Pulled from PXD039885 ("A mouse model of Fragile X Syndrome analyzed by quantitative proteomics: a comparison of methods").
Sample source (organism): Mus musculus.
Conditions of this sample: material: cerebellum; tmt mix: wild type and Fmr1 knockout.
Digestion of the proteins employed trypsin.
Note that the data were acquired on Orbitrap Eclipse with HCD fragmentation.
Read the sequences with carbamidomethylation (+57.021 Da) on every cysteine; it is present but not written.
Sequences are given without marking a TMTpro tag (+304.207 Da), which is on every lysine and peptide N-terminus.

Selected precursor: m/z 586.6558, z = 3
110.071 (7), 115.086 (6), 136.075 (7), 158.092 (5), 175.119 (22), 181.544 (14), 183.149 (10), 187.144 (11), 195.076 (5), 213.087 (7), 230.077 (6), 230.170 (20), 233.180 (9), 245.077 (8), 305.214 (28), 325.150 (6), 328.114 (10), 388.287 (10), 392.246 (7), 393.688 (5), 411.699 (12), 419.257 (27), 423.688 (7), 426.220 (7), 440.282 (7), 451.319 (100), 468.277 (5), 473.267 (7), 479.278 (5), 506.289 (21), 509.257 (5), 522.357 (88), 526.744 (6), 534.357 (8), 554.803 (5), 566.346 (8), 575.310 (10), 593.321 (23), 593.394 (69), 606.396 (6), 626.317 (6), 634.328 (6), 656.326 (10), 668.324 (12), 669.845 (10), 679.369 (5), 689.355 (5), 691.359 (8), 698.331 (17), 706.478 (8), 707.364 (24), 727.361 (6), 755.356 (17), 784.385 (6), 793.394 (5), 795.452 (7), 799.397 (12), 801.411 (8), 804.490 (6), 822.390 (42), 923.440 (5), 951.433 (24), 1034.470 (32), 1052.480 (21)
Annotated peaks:
- ND internal, 230.08
- DE internal, 245.08
- whole tag, 305.21
- b1, 419.26
- y1, 451.32
- b2, 506.29
- y2, 522.36
- b3-H2O, 575.31
- b3, 593.32
- y3, 593.39
- a4, 679.37
- b4-H2O, 689.36
- y4, 706.48
- b4, 707.36
- b5, 822.39
- a6, 923.44
- b6, 951.43
- b7-H2O, 1034.47
- b7, 1052.48
Possible peptides:
- NSSNDETIAAK: very high
Mods: only the fixed ones
Elemental formula: C61[13C]14H126N16[15N]4O27
Theoretical neutral mass: 1756.9452 Da
Precursor mass error: +0.2 ppm
Matched intensity: 59%
Taxon: Mus musculus
Stretches of unproven order: none